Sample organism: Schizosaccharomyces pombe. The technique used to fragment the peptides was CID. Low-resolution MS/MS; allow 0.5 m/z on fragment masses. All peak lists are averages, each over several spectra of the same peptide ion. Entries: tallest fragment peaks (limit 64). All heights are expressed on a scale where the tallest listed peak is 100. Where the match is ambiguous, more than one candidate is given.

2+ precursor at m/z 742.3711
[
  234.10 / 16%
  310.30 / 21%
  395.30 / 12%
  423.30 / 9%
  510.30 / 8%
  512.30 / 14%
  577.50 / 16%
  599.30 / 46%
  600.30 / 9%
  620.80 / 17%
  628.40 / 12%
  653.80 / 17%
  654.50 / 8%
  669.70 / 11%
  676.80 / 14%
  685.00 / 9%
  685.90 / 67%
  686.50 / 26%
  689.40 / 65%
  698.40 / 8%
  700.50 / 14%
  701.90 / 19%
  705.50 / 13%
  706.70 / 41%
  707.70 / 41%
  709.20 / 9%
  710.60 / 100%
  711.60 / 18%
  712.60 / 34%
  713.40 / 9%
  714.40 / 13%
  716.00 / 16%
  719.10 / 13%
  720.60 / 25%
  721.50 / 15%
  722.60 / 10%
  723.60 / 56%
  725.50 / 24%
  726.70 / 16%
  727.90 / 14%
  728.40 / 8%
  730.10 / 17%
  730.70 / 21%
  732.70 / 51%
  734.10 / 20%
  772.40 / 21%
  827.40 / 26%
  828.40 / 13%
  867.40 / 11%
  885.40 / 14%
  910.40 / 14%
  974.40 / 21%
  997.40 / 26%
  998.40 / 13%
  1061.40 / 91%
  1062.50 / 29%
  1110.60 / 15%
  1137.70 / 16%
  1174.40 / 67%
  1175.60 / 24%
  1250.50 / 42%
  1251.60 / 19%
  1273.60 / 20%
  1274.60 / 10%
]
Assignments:
234.10 → y2+
512.30 → y4+
599.30 → y5+
712.60 → y6+
827.40 → y7+
974.40 → y8+
1061.40 → y9+
1174.40 → y10+
1273.60 → y11+
685.90 → y12++
310.30 → b3+
423.30 → b4+
510.30 → b5+
772.40 → b7+
885.40 → b8+
1250.50 → b11+
867.40 → b8-H2O+
395.30 → a4+
600.30 → y5+ isotope
713.40 → y6+ isotope
828.40 → y7+ isotope
1062.50 → y9+ isotope
1175.60 → y10+ isotope
1251.60 → b11+ isotope
1274.60 → y11+ isotope
Match: LPVLSM(+15.99)DISYDSK
P(correct): 99%
Formula: C65H106N14O23S | Backbone bonds with an ion: 10 of 12 | Taxon: Schizosaccharomyces pombe